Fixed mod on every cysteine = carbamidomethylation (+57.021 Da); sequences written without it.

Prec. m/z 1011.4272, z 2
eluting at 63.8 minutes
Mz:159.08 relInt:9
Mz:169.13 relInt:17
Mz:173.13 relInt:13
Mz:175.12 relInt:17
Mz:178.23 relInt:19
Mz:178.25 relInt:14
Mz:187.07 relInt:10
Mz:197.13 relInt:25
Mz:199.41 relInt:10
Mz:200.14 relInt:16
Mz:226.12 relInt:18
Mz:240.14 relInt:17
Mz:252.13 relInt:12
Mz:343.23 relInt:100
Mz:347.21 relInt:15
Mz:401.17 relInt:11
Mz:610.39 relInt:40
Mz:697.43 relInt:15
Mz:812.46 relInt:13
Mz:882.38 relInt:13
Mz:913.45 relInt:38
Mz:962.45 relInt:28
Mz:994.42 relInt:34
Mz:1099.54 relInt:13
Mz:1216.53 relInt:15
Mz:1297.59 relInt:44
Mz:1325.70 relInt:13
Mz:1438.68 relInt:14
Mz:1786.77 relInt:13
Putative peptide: AKFS[Phospho]IGS[Phospho]DEDDSPGLPVK
Certainty: probable, 85%
Other candidates: none
PTMs: phosphorylation on S4 and phosphorylation on S7
Share of listed intensity explained: 51%
Backbone bonds with an ion: 6 of 17
From protein: Anion exchange protein 3 (Slc4a3, P16283)
Species: Mus musculus
Precursor neutral mass: 2020.840 Da
Residues the ladder does not order: A1-K2, S4-D10, P13-L15, P16-K18
Matched peaks: 169.13 [internal PV-CO]; 197.13 [internal PV]; 200.14 [b2]; 343.23 [y3]; 347.21 [b3]; 610.39 [y6]; 697.43 [y7]; 812.46 [y8]; 962.45 [prec-H3PO4++]; 1297.59 [y13-H3PO4]

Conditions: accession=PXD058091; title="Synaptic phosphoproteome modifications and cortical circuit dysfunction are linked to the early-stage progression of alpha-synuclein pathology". Sample from Mus musculus. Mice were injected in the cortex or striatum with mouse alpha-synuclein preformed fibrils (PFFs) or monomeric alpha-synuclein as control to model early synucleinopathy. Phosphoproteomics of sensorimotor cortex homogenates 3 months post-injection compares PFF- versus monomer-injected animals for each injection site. Conditions of this sample: strain: C57; material: sensorimotor cortex homogenate; treatment: monomeric alpha-synuclein (control); time: 3 months post-injection; extract: phosphopeptide enrichment (PolyMAC). Protease: trypsin. The instrument in this experiment was Orbitrap Fusion Lumos; ions were fragmented by HCD.